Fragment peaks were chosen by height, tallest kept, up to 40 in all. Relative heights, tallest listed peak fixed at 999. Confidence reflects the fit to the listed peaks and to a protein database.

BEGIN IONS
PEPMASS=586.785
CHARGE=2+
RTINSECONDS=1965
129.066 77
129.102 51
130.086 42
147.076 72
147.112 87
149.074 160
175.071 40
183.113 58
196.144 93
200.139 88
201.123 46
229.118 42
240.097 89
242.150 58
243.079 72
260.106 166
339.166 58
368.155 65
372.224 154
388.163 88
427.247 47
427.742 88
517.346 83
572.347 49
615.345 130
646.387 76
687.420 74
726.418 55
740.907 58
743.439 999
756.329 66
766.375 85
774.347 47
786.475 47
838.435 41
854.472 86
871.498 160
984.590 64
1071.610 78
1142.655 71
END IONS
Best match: QIQDAIDME(-h2o)K - 15% / QIQDAID(-h2o)MEK - 10% / QIQD(-h2o)AIDMEK - 10% / QMLRDYM(ox)AK at M+1 - 5%
Measured neutral mass: 1171.555 Da
Explained peaks for the first candidate:
y1: 147.112
b2: 242.150
y1-H2O: 129.102
y1-NH3: 130.086
b7-H2O: 766.375

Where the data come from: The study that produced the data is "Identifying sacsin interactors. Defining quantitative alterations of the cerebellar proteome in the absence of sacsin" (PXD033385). The study's record names Homo sapiens and Mus musculus. The sample: strain: C57BL/6; material: cerebellum; genotype: wild type; extract: whole tissue lysate (8 M urea); method: Orbitrap Exploris 480. For digestion, trypsin was used. The technique used to fragment the peptides was HCD.